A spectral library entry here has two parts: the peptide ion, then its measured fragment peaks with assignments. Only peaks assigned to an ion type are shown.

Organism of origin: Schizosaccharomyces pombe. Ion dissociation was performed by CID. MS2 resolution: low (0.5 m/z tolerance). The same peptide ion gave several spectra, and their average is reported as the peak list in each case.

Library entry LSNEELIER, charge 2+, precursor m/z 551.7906
175.2;12% y1
304.2;19% y2
417.3;31% y3
451.9;19% y7 2+
530.3;27% y4
542.9;100% precursor-H2O 2+
573.4;6% b5
659.4;41% y5
660.4;18% y5 isotope
686.4;9% b6
788.4;15% y6
799.4;6% b7
902.4;41% y7
903.5;12% y7 isotope
989.6;10% y8
ID confidence: 99%

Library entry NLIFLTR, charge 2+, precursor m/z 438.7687
200.1;21% a2
228.1;19% b2
276.2;3% y2
341.2;44% b3
389.3;7% y3
429.5;25% precursor-H2O 2+
488.3;4% b4
536.4;83% y4
537.3;6% y4 isotope
601.5;3% b5
649.4;100% y5
650.5;6% y5 isotope
ID confidence: 99%

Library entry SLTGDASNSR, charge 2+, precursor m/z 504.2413
173.1;4% a2
201.1;4% b2
262.2;3% y2
274.2;2% a3
302.3;3% b3
376.4;2% y3
404.2;17% y8 2+
463.3;7% y4
474.1;2% b5
495.3;100% precursor-H2O 2+
649.3;3% y6
706.3;10% y7
807.3;25% y8
808.2;2% y8 isotope
ID confidence: 99%

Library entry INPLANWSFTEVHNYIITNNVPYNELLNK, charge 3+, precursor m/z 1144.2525
616.5;3% y5
950.7;7% b16 2+
973.4;6% y8-NH3
990.5;100% y8
991.4;34% y8 isotope
1007.2;11% b17 2+
1030.2;5% y17 2+
1068.9;23% y27 3+
1089.4;10% y9
1090.4;7% y9 isotope
1171.7;8% b20 2+
1203.9;16% y10
1212.5;26% b21-H2O 2+ or b21-NH3 2+
1221.3;97% b21 2+
1317.8;7% y11
1318.8;3% y11 isotope
1418.7;10% y12
1419.6;5% y12 isotope
1462.2;12% y24 2+
1497.3;8% y25 2+
1514.7;3% y13-NH3
1529.6;9% b26 2+
1531.7;4% y13
1586.3;13% b27 2+
1602.6;28% y27 2+
1643.0;13% b28 2+
1899.9;6% b16
1901.0;5% b16 isotope
ID confidence: 99%

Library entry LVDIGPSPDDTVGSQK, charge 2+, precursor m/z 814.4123
328.2;13% b3
401.2;3% y4-H2O
413.3;11% a4
419.3;9% y4
441.3;6% b4
470.4;6% a5
498.3;13% b5
518.4;3% y5
565.7;11% y11 2+
594.4;23% y12 2+
619.4;7% y6
650.9;37% y13 2+
664.4;5% b7-H2O
682.4;8% b7
708.5;27% y14 2+
734.3;8% y7
758.0;3% y15 2+
761.5;11% b8-H2O
779.5;5% b8
894.4;3% b9
946.4;33% y9
947.5;8% y9 isotope
1009.4;3% b10
1033.5;5% y10
1112.4;7% y11-H2O
1113.6;3% y11-H2O isotope
1130.5;97% y11
1131.5;23% y11 isotope
1169.5;7% y12-H2O
1170.6;3% y12-H2O isotope
1187.5;100% y12
1188.5;28% y12 isotope
1191.5;4% b12-H2O
1209.5;8% b12
1210.5;3% b12 isotope
1300.6;5% y13
1415.7;5% y14
1481.6;3% b15
ID confidence: 99%